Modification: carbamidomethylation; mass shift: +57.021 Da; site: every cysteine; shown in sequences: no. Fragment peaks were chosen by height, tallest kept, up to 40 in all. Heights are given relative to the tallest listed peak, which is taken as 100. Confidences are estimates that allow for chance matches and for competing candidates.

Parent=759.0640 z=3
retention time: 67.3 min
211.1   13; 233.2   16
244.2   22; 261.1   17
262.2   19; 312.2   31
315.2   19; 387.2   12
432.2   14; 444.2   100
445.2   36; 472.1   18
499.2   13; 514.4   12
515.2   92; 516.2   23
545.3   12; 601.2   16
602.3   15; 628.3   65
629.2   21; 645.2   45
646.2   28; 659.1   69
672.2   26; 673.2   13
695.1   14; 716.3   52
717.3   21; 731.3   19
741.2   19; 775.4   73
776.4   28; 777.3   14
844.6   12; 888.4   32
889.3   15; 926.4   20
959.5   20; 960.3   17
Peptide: PVDLGYAPLFNEALFIAGPDR, probability 99%
Modifications: none
Cleavages seen: 12 of 20
Protein's organism: Bacillus subtilis
Peak labels:
b3 312.2
y3 387.2
y4 444.2
y4 iso1 445.2
y5 515.2
y5 iso1 516.2
y10++ 545.3
y6 628.3
y6 iso1 629.2
b6 645.2
b12++ 659.1
b7 716.3
b7 iso1 717.3
y7 775.4
y7 iso1 776.4
y8 888.4
y8 iso1 889.3
b9 926.4
y9 959.5

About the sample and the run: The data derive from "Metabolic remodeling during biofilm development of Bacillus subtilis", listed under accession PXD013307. Sample source (organism): Bacillus subtilis subsp. subtilis NCIB 3610 = ATCC 6051 = DSM 10. Sample details: strain: NCIB 3610; material: pellicle biofilm cells; time: 28 h. The peptides result from digestion with trypsin. Which fragmentation method? HCD. Fragment m/z values are accurate only to about 0.5.